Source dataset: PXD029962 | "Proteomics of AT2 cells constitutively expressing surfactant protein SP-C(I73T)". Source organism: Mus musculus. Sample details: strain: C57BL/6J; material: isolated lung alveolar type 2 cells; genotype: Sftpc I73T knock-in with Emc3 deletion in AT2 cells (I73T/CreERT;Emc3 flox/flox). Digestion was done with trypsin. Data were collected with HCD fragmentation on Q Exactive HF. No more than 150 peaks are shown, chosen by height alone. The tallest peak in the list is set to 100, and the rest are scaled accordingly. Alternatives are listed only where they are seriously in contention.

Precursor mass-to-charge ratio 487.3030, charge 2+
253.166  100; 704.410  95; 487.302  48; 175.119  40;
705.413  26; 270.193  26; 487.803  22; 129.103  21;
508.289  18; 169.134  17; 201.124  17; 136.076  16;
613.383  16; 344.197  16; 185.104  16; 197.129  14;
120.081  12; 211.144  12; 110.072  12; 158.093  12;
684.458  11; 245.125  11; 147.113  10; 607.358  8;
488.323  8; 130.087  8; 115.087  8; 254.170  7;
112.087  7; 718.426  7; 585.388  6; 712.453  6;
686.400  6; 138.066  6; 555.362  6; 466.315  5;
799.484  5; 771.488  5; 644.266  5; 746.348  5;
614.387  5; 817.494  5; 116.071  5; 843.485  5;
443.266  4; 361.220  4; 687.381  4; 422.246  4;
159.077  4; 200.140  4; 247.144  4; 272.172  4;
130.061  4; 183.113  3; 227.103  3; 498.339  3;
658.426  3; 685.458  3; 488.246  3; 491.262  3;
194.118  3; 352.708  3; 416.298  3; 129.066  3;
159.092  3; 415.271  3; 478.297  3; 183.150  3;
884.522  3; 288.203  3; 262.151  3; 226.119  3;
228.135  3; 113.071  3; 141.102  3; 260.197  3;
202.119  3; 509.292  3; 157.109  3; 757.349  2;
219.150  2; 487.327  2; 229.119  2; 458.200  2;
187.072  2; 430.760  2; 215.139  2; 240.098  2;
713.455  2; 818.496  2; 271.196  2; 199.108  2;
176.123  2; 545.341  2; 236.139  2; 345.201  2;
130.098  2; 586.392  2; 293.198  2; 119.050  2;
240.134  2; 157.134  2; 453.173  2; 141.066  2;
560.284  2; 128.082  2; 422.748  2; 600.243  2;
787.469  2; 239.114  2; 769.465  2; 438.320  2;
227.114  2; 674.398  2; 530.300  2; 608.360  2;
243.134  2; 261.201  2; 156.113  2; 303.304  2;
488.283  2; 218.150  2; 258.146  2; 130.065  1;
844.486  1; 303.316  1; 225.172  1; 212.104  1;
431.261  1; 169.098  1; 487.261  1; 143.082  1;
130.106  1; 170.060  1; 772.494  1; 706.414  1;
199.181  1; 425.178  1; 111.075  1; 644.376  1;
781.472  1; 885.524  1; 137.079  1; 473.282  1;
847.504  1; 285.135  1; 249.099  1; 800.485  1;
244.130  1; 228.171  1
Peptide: IRPVFVSR
Chance of being right: 0.99
Elemental formula: C45H76N14O10
Mass error: +4.7 ppm
Share of listed intensity explained: 65%
Backbone bonds with an ion: 7 of 7
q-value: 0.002
Species: Mus musculus
Termini: one end was not made by the enzyme
Residues whose order the peaks leave open: none
Matched peaks:
| m/z | ion |
|---|---|
| 112.087 | immonium R-NH3 |
| 120.081 | immonium F |
| 157.109 | y1-H2O |
| 158.093 | y1-NH3 |
| 169.134 | internal PV-CO |
| 175.119 | y1 |
| 176.123 | y1 isotope |
| 197.129 | internal PV |
| 219.150 | internal VF-CO |
| 245.125 | y2-NH3 |
| 247.144 | internal VF |
| 253.166 | b2-NH3 |
| 254.170 | b2-NH3 isotope |
| 262.151 | y2 |
| 270.193 | b2 |
| 271.196 | b2 isotope |
| 344.197 | y3-NH3 |
| 345.201 | y3-NH3 isotope |
| 352.708 | y6^2 |
| 361.220 | y3 |
| 422.246 | y7-NH3^2 |
| 422.748 | y7-NH3^2 isotope |
| 430.760 | y7^2 |
| 431.261 | y7^2 isotope |
| 438.320 | a4 |
| 443.266 | internal PVFV |
| 466.315 | b4 |
| 478.297 | precursor-H2O^2 |
| 487.302 | precursor^2 |
| 487.803 | precursor^2 isotope |
| 491.262 | y4-NH3 |
| 508.289 | y4 |
| 509.292 | y4 isotope |
| 530.300 | internal PVFVS |
| 585.388 | a5 |
| 586.392 | a5 isotope |
| 607.358 | y5 |
| 608.360 | y5 isotope |
| 613.383 | b5 |
| 614.387 | b5 isotope |
| 684.458 | a6 |
| 685.458 | a6 isotope |
| 686.400 | y6-H2O |
| 687.381 | y6-NH3 |
| 704.410 | y6 |
| 705.413 | y6 isotope |
| 706.414 | y6 2nd isotope |
| 712.453 | b6 |
| 713.455 | b6 isotope |
| 771.488 | a7 |
| 772.494 | a7 isotope |
| 781.472 | b7-H2O |
| 799.484 | b7 |
| 800.485 | b7 isotope |
| 843.485 | y7-NH3 |
| 844.486 | y7-NH3 isotope |